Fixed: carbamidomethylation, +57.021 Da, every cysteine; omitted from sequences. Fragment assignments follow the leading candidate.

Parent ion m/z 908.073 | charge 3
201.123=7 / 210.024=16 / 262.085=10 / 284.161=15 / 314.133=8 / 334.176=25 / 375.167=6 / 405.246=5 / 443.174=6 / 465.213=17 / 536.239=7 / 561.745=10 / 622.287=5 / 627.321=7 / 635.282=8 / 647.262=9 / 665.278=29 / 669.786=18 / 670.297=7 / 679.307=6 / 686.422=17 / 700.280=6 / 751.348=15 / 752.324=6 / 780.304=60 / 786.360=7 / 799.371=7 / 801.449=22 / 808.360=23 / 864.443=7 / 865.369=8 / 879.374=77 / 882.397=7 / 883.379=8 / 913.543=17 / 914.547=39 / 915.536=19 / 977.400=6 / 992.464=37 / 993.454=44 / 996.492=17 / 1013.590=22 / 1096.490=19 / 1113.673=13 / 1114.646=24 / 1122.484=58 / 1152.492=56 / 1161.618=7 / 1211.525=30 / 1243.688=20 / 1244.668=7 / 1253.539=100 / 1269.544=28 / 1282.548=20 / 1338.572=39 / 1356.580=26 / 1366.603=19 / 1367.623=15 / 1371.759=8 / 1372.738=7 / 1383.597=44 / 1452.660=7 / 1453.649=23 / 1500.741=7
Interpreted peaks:
y4: 536.239
y5 +E: 665.278
y6 +D: 780.304
y7 +V: 879.374
y8 +L: 992.464
y9 +C: 1152.492
y10 +T: 1253.539
y11 +I: 1366.603
y12 +S: 1453.649
b6: 622.287
b7 +G: 679.307
b8 +E: 808.360
b9 +G: 865.369
b10 +Q: 993.454
b11 +E: 1122.484
b11^2: 561.745
b12 +F: 1269.544
b12^2: 635.282
b13 +S: 1356.580
y5-18: 647.262
b13-18: 1338.572
b13-18^2: 669.786
b14-17: 1452.660
internal SI: 201.123
internal TC: 262.085
internal ITC: 375.167
Best match: ADVQAHGEGQEFSITCLVDEEEMK
Estimated probability: 0.99
PTMs: only the fixed ones
Calculated monoisotopic mass: 2721.1898 Da
Protein match: Inter-alpha-trypsin inhibitor heavy chain H1 (ITIH1, P19827)
Order taken from the database: A1-H6, E21-K24

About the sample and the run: This sample is of Homo sapiens origin. Conditions of this sample: material: depleted plasma; treatment: adalimumab; clinical group: axial spondyloarthritis, responder. The digesting enzyme was trypsin. Measurements were performed with Q Exactive HF as the instrument.